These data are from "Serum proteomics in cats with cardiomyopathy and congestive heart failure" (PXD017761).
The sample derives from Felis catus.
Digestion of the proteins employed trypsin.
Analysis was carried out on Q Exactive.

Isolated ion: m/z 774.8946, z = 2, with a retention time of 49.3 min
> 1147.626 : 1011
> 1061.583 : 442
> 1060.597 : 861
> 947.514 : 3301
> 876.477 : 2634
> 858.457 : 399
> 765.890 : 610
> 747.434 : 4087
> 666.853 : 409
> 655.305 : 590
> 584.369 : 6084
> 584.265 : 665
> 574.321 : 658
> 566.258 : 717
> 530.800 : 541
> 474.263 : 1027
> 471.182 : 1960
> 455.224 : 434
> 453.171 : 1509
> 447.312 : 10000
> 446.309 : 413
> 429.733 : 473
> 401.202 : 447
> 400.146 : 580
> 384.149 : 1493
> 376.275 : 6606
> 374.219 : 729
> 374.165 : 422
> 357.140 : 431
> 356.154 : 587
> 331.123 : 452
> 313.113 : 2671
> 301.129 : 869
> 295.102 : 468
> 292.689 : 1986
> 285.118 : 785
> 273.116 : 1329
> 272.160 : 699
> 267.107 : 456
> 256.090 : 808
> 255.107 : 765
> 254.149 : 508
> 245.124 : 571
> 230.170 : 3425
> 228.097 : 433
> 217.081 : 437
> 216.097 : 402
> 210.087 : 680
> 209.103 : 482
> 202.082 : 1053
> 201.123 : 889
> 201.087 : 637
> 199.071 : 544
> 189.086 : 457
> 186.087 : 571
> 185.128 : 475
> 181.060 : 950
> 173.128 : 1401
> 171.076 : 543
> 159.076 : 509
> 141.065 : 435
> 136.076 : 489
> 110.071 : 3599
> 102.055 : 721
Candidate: ESGGASLAEYHAK[+229.1629] - very strong
Formula: C64[13C]4H106N17[15N]O23
Calculated mass: 1547.7783 Da
Backbone bonds with an ion: 10 of 12
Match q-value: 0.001
Neutral mass: 1547.775 Da
Order not fixed by the main ion series: E1-S2
Peak labels:
> 1147.626 : 1011 = y8
> 1061.583 : 442 = ?
> 1060.597 : 861 = y7
> 947.514 : 3301 = y6
> 876.477 : 2634 = y5
> 858.457 : 399 = y5-H2O
> 765.890 : 610 = precursor-H2O 2+
> 747.434 : 4087 = y4
> 666.853 : 409 = y11 2+
> 655.305 : 590 = b8-H2O
> 584.369 : 6084 = y3
> 584.265 : 665 = b7-H2O
> 574.321 : 658 = y8 2+
> 566.258 : 717 = ?
> 530.800 : 541 = y7 2+
> 474.263 : 1027 = y6 2+
> 471.182 : 1960 = b6-H2O
> 455.224 : 434 = ?
> 453.171 : 1509 = ?
> 447.312 : 10000 = y2
> 446.309 : 413 = ?
> 429.733 : 473 = ?
> 401.202 : 447 = int. SLAE
> 400.146 : 580 = ?
> 384.149 : 1493 = b5-H2O
> 376.275 : 6606 = y1
> 374.219 : 729 = ?
> 374.165 : 422 = ?
> 357.140 : 431 = ?
> 356.154 : 587 = ?
> 331.123 : 452 = b4
> 313.113 : 2671 = b4-H2O
> 301.129 : 869 = int. YH
> 295.102 : 468 = ?
> 292.689 : 1986 = ?
> 285.118 : 785 = ?
> 273.116 : 1329 = ?
> 272.160 : 699 = int. ASL
> 267.107 : 456 = ?
> 256.090 : 808 = b3-H2O
> 255.107 : 765 = ?
> 254.149 : 508 = int. ASL-H2O
> 245.124 : 571 = ?
> 230.170 : 3425 = whole tag
> 228.097 : 433 = ?
> 217.081 : 437 = b2
> 216.097 : 402 = int. GAS
> 210.087 : 680 = ?
> 209.103 : 482 = int. HA
> 202.082 : 1053 = int. SGG
> 201.123 : 889 = int. SL
> 201.087 : 637 = int. AE
> 199.071 : 544 = b2-H2O
> 189.086 : 457 = a2
> 186.087 : 571 = int. GGA
> 185.128 : 475 = int. LA
> 181.060 : 950 = ?
> 173.128 : 1401 = int. SL-CO
> 171.076 : 543 = ?
> 159.076 : 509 = int. AS
> 141.065 : 435 = int. AS-H2O
> 136.076 : 489 = immonium Y
> 110.071 : 3599 = immonium H
> 102.055 : 721 = a1